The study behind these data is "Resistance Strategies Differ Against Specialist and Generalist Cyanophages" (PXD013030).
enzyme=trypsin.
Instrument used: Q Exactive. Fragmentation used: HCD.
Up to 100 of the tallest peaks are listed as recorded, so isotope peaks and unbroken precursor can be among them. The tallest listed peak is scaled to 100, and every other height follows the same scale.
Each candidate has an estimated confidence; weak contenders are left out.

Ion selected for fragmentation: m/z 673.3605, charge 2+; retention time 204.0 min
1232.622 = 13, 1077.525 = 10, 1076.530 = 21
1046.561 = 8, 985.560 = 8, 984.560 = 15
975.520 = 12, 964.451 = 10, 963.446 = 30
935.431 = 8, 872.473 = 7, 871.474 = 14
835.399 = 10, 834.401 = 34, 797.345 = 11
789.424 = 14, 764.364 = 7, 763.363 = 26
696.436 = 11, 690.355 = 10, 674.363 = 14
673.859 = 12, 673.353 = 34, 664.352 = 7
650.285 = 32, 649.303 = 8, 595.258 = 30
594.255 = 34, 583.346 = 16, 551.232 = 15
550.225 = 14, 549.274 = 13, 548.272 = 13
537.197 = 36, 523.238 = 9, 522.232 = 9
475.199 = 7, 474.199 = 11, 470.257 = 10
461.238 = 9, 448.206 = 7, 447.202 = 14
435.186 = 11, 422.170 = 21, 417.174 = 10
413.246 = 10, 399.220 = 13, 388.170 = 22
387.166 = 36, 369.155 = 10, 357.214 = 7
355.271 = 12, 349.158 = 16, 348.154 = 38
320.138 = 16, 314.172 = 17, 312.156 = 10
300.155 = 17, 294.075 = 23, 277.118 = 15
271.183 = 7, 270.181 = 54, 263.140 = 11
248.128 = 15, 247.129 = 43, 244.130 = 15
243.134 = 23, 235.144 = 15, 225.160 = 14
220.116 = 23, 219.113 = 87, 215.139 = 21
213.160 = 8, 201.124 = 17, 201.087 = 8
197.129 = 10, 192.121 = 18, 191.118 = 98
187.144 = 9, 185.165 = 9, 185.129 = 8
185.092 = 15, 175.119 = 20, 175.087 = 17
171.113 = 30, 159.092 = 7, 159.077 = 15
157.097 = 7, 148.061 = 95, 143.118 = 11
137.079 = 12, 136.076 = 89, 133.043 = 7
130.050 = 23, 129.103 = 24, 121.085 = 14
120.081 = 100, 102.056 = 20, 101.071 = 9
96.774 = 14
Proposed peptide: IGVLEALIDKC(cam)D [0.99]
Modifications: carbamidomethylation on C11
Monoisotopic mass: 1344.6959 Da
Error: +7.8 ppm
Share of listed intensity explained: 26%
Bond coverage: 10 of 11
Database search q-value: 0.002
Observed mass: 1344.706 Da
Specificity: one end was not made by the enzyme
Ions assigned:
294.075	y(2)
422.170	y(3)
537.197	y(4)
650.285	y(5)
763.363	y(6)
834.401	y(7)
963.446	y(8)
1076.530	y(9)
1232.622	y(11)
171.113	b(2)
270.181	b(3)
583.346	b(6)
696.436	b(7)
143.118	a(2)
664.352	precursor-H2O(2+)
673.353	precursor(2+)
314.172	int. LEA
357.214	int. IDK
102.056	imm. E
133.043	imm. C(cam)
271.183	b(3) iso1
673.859	precursor(2+) iso1
674.363	precursor(2+) iso2
764.364	y(6) iso1
835.399	y(7) iso1
964.451	y(8) iso1
1077.525	y(9) iso1